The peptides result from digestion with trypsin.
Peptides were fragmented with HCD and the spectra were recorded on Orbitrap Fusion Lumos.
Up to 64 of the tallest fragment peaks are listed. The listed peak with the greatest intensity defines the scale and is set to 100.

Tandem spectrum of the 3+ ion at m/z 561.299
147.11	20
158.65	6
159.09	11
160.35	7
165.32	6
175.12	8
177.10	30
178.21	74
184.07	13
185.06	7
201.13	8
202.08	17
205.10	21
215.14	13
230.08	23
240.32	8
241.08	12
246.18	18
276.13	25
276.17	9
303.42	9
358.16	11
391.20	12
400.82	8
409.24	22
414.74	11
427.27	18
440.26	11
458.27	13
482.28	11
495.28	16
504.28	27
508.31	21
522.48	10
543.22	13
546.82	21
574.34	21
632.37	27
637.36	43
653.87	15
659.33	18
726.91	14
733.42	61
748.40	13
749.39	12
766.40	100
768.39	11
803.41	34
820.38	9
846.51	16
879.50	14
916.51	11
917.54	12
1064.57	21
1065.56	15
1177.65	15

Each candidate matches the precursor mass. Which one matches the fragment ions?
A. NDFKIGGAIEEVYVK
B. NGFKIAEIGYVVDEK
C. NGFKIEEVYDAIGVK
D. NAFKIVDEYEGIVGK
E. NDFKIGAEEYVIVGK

Candidate A.

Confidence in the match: 99%
Ions assigned: y1 = 147.11, y2 = 246.18, y3 = 409.24, y4 = 508.31, y5 = 637.36, y6 = 766.40, y7 = 879.50, y9++ = 504.28, y10 = 1064.57, y11 = 1177.65, y13++ = 726.91, b2 = 230.08, b8 = 803.41, b9 = 916.51, b14++ = 768.39, y6-H2O = 748.40, y9-H2O++ = 495.28, a2 = 202.08, int EEV = 358.16, int DFK = 391.20